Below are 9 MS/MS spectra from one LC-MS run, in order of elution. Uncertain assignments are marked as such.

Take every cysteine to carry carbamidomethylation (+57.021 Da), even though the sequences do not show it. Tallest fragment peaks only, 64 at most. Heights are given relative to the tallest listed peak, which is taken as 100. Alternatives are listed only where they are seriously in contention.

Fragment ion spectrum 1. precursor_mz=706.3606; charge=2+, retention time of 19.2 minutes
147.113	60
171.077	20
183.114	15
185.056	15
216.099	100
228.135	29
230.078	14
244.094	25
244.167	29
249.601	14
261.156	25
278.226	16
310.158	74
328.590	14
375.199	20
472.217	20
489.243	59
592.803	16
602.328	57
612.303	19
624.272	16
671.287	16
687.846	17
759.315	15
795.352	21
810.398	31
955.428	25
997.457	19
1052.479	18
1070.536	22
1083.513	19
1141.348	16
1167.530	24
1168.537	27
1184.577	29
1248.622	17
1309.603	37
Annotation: {"147.113": "y(1) +K", "261.156": "y(2) +N", "375.199": "y(3) +N", "489.243": "y(4) +N", "602.328": "y(5) +I", "1070.536": "y(7) +NK[+226.0776]", "1184.577": "y(8) +N", "592.803": "y(8)²⁺", "228.135": "b(2) +IN", "810.398": "b(5) +NNK[+226.0776]", "472.217": "y(4)-NH3"}
Sequence: INNNK[+226.0776]INNNK
Match confidence: 0.90
Formula: C58H98N20O19S
Monoisotopic mass: 1410.7038 Da
Precursor error: +2.0 ppm
Order not shown by the fragments: I1-N2, N4-K5

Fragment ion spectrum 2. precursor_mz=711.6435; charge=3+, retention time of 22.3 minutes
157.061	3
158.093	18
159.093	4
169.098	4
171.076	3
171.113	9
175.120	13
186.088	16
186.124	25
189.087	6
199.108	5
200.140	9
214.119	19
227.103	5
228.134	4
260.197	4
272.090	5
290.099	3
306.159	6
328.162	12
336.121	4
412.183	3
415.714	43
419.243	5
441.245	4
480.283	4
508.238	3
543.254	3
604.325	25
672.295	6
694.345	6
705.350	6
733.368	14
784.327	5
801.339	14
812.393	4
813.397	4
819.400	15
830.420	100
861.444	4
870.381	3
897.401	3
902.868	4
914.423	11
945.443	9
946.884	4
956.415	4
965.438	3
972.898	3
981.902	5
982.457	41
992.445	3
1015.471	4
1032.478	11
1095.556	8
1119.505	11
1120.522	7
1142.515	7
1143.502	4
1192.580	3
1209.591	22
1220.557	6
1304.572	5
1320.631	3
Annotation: {"260.197": "y(2) +IK", "480.283": "y(4) +GY", "956.415": "y(8)", "902.868": "y(15)²⁺", "981.902": "y(17)²⁺ +AS", "171.113": "b(2) +GI", "972.898": "y(17)-H2O²⁺"}
Sequence: GIASTSEHSCFSCNN[+0.9840]GYIK
Match confidence: 0.60
Runners-up: GIASTSEHSCFSCN[+0.9840]NGYIK [0.10]

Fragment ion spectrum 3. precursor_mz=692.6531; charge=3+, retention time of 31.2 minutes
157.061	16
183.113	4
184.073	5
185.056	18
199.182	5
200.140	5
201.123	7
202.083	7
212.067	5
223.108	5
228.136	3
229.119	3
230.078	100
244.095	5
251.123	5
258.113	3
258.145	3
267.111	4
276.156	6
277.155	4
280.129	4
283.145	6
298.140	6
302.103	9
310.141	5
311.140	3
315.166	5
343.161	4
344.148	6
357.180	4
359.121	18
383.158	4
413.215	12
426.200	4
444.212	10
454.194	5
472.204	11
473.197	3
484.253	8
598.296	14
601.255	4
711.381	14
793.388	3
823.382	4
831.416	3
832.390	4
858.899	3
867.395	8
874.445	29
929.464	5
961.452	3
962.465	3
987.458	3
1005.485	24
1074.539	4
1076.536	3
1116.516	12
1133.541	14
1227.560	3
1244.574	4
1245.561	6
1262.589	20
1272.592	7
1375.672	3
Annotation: {"276.156": "y(2) +EK", "413.215": "y(3) +H", "484.253": "y(4) +A", "598.296": "y(5) +N", "711.381": "y(6) +L", "874.445": "y(7) +Y", "1005.485": "y(8) +M", "1133.541": "y(9) +Q", "1262.589": "y(10) +E", "1375.672": "y(11) +I", "867.395": "y(15)²⁺", "230.078": "b(2) +NN[+0.9840]", "343.161": "b(3) +I", "258.145": "y(2)-H2O", "1116.516": "y(9)-NH3", "1244.574": "y(10)-H2O", "1245.561": "y(10)-NH3", "212.067": "b(2)-H2O", "383.158": "b(4)-NH3", "454.194": "b(5)-NH3", "202.083": "a(2)", "315.166": "a(3)", "200.140": "internal-LN-CO", "201.123": "internal-N[+0.9840]I-CO", "228.136": "internal-LN", "229.119": "internal-N[+0.9840]I", "244.095": "internal-GAD", "267.111": "internal-HE", "277.155": "internal-YL", "344.148": "internal-DDI", "357.180": "internal-N[+0.9840]IGA", "359.121": "internal-GADD"}
Sequence: NN[+0.9840]IGADDIEQMYLNAHEK
Match confidence: 0.80
Runners-up: N[+0.9840]NIGADDIEQMYLNAHEK [0.20]

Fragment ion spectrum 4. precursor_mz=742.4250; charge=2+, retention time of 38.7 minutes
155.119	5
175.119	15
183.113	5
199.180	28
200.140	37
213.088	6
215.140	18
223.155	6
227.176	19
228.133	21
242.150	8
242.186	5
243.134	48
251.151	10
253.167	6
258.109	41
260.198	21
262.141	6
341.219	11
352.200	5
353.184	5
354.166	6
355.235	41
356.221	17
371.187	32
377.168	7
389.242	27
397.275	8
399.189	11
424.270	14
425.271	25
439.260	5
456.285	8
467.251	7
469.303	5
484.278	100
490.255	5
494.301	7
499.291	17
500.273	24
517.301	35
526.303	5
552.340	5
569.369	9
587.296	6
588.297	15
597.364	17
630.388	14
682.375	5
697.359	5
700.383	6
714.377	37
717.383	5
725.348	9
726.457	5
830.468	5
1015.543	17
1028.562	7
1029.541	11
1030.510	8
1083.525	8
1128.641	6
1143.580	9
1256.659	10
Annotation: {"262.141": "y(2) +DK", "377.168": "y(3) +N[+0.9840]", "490.255": "y(4) +L", "717.383": "y(6) +NI", "830.468": "y(7) +I", "1015.543": "y(9) +GQ", "1128.641": "y(10) +I", "243.134": "b(2) +LE", "356.221": "b(3) +L", "469.303": "b(4) +I", "215.140": "a(2)"}
Sequence: LELIGQINILN[+0.9840]DK
Match confidence: 0.90
Formula: C66H114N16O22
Monoisotopic mass: 1482.8294 Da
Precursor error: +4.1 ppm
Order not shown by the fragments: L1-E2, G5-Q6, N8-I9, D12-K13

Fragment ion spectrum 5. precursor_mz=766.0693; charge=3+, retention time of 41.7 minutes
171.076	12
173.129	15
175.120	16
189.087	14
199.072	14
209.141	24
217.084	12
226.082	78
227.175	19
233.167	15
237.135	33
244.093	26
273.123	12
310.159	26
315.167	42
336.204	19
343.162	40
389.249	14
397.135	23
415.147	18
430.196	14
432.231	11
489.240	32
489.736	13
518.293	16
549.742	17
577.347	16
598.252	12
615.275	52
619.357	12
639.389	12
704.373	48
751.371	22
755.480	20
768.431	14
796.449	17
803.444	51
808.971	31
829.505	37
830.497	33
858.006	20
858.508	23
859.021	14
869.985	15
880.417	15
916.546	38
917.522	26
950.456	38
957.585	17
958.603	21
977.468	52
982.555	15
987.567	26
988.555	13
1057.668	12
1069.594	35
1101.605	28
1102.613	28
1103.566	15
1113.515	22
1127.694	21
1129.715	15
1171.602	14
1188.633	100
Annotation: {"639.389": "y(5)", "768.431": "y(6) +E", "982.555": "y(8) +TL", "1069.594": "y(9) +S", "237.135": "b(2) +HV", "336.204": "b(3) +V", "577.347": "b(5) +LQ", "950.456": "b(8) +EED", "1113.515": "b(9) +Y", "209.141": "a(2)"}
Sequence: HVVLQEEDYLSTLEHLIEK selected as M+1
Match confidence: 0.90
Formula: C103H163N25O34
Monoisotopic mass: 2294.1794 Da
Order not shown by the fragments: H1-V2, L4-Q5, E6-D8, T12-L13, H15-K19

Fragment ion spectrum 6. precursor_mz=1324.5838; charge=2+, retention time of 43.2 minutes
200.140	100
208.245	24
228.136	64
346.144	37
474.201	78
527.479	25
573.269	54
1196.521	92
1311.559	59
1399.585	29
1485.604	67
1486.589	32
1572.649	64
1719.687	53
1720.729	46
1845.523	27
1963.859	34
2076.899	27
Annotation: {"1196.521": "y(10)", "1311.559": "y(11) +N[+0.9840]", "1485.604": "y(13) +SS", "1572.649": "y(14) +S", "1719.687": "y(15) +F", "228.136": "b(2) +NI", "474.201": "b(4) +MD", "573.269": "b(5) +V", "200.140": "a(2)", "346.144": "internal-MDV"}
Sequence: NIMDVLNEFSSSN[+0.9840]GMNENFDELK
Match confidence: 0.85
Formula: C111H170N28O43S2
Monoisotopic mass: 2647.1418 Da
Precursor error: +4.2 ppm
Order not shown by the fragments: N1-I2, M3-D4, L6-E8, G14-K23

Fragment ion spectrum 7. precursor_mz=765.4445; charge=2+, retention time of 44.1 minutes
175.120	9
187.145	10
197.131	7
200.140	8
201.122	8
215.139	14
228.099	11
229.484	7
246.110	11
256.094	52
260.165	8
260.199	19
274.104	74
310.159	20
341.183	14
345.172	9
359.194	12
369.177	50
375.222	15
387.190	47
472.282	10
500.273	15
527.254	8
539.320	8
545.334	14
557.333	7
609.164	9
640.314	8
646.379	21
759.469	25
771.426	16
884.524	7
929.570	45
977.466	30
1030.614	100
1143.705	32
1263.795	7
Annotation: {"260.199": "y(2) +IK", "375.222": "y(3) +D", "545.334": "y(5) +AV", "646.379": "y(6) +T", "759.469": "y(7) +I", "929.570": "y(9) +GI", "1030.614": "y(10) +T", "1143.705": "y(11) +I", "274.104": "b(3) +N[+0.9840]GT", "387.190": "b(4) +L", "500.273": "b(5) +I", "771.426": "b(8) +TGI", "884.524": "b(9) +I", "256.094": "b(3)-H2O", "369.177": "b(4)-H2O", "246.110": "a(3)", "359.194": "a(4)", "187.145": "internal-TL-CO", "215.139": "internal-TL"}
Sequence: N[+0.9840]GTLITGIITAVDIK
Match confidence: 0.98
Formula: C68H120N16O23
Monoisotopic mass: 1528.8712 Da
Precursor error: +2.1 ppm
Order not shown by the fragments: N1-T3, G7-I8, A11-V12, I14-K15

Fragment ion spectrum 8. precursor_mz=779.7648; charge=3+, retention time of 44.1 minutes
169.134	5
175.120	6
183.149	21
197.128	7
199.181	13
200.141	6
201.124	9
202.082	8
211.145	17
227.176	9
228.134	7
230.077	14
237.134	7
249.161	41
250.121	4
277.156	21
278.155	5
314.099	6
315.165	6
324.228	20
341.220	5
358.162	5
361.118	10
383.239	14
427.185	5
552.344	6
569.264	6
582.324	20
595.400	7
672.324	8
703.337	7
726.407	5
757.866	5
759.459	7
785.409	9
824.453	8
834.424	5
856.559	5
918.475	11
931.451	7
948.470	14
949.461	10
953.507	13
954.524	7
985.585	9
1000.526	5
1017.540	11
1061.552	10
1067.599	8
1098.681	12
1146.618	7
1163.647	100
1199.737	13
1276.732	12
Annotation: {"383.239": "y(3) +HVK", "595.400": "y(5) +LV", "824.453": "y(7) +ND", "953.507": "y(8) +E", "1163.647": "y(10) +PL", "582.324": "y(10)²⁺", "1276.732": "y(11) +L", "277.156": "b(2) +YL", "834.424": "b(7)", "948.470": "b(8) +N", "1061.552": "b(9) +L", "1146.618": "y(10)-NH3", "703.337": "b(6)-H2O", "931.451": "b(8)-NH3", "249.161": "a(2)", "183.149": "internal-LP-CO", "199.181": "internal-LI-CO", "200.141": "internal-IN-CO", "201.124": "internal-SI", "202.082": "internal-ND-CO", "211.145": "internal-LP", "227.176": "internal-LI", "228.134": "internal-IN", "230.077": "internal-ND", "237.134": "internal-VH", "315.165": "internal-SIN", "324.228": "internal-LLP", "341.220": "internal-INL", "358.162": "internal-IDE"}
Sequence: YLIDESINLLPLENDLVHVK
Match confidence: 0.90
Formula: C107H173N25O33
Monoisotopic mass: 2336.2628 Da
Precursor error: +4.2 ppm
Specificity: one end was not made by the enzyme
Order not shown by the fragments: Y1-L2, I3-I7, P11-L12, N14-D15, L16-V17, H18-K20

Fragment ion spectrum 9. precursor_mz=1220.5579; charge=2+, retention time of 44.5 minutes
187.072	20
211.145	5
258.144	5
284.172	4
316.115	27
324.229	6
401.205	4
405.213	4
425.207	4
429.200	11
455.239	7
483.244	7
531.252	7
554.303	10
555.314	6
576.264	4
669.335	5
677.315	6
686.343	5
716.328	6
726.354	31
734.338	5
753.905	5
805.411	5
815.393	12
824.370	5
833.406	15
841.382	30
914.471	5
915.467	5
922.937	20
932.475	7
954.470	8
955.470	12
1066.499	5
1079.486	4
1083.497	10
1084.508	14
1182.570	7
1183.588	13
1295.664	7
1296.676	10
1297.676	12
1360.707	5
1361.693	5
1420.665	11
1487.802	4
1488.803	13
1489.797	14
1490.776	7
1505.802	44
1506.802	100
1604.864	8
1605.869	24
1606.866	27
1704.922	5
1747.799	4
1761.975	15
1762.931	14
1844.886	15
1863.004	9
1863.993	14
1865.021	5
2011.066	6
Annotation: {"1079.486": "y(9)", "1420.665": "y(12) +PLM", "1747.799": "y(15) +PTE", "1844.886": "y(16) +P", "922.937": "y(16)²⁺"}
Sequence: DGGFAFPPTEPLMSPMTLDEMR selected as M+1
Match confidence: 0.60

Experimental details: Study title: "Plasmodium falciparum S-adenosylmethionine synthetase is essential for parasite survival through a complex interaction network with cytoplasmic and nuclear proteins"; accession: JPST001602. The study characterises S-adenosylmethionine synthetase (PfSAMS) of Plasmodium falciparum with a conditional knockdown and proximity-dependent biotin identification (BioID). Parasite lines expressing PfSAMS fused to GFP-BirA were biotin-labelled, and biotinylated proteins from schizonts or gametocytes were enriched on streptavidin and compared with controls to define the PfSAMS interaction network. Digestion enzyme: trypsin. Precursors were fragmented using HCD.